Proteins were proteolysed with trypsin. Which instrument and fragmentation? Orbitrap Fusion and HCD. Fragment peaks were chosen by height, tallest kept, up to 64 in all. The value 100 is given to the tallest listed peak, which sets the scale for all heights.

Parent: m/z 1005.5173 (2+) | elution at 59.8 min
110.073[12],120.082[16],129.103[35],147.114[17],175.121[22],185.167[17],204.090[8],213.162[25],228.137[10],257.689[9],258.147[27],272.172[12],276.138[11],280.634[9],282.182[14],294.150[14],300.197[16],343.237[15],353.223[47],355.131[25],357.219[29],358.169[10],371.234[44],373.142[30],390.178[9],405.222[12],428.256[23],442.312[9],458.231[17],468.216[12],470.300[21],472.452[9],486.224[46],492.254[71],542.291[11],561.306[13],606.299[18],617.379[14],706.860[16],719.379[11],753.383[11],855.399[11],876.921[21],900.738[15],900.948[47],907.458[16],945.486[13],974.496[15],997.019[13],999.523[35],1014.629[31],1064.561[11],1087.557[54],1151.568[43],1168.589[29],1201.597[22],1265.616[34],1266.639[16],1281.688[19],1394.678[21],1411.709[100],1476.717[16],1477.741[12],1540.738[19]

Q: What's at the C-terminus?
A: Lysine, written K.

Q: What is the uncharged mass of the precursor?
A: First m/z − 1.00728, then × 2: 2009.020 Da.

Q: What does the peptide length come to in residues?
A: Residue count: 18.

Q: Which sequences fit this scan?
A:
* VISAVFQNPM[Oxidation]STLNPTM[Oxidation]K (0.99)

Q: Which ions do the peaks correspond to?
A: {"imm F": 120.082, "y(1)-H2O": 129.103, "y(1)": 147.114, "a(2)": 185.167, "b(2)": 213.162, "int. SAV": 258.147, "y(2)-H2O": 276.138, "b(3)-H2O": 282.182, "y(2)": 294.150, "b(3)": 300.197, "a(4)": 343.237, "b(4)-H2O": 353.223, "b(4)": 371.234, "y(4)-CH4SO": 428.256, "b(5)": 470.300, "y(4)": 492.254, "y(5)": 606.299, "b(6)": 617.379, "y(6)": 719.379, "y(8)": 907.458, "parent-NH3^2+": 997.019, "y(10)-CH4SO": 1087.557, "y(10)": 1151.568, "y(11)-CH4SO": 1201.597, "y(11)": 1265.616, "y(13)": 1540.738}

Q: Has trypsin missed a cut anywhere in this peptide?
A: No.